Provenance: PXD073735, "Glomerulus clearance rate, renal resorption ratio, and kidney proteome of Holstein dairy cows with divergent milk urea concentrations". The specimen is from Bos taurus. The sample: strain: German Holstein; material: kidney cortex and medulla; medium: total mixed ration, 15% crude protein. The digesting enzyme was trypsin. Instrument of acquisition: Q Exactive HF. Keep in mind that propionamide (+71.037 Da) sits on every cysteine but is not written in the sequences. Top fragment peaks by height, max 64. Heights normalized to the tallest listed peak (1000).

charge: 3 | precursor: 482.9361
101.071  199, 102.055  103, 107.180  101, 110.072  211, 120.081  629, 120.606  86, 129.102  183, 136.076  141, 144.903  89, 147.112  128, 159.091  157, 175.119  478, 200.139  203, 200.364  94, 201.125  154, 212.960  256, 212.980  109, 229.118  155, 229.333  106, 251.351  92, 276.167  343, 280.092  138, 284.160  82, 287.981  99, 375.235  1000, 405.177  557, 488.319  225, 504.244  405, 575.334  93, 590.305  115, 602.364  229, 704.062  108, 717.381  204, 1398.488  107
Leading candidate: FEQVILDNIVTR [99%]
Modified residues: none | Chemical formula: C65H107N17O20 | Precursor error: -0.9 ppm | Intensity explained: 61% | Bonds covered: 7 of 11 | From protein: Uridine phosphorylase (UPP2, A0AAF6DLQ4) | Taxon: Bos taurus | Residues whose order the peaks leave open: F1-Q3, I5-D7
Fragment ions: 175.12 [y1+]; 276.17 [y2+]; 375.24 [y3+]; 488.32 [y4+]; 602.36 [y5+]; 405.18 [b3+]; 504.24 [b4+]; 201.13 [int VT]; 229.12 [int LD]; 101.07 [imm(Q)]; 102.06 [imm(E)]; 120.08 [imm(F)]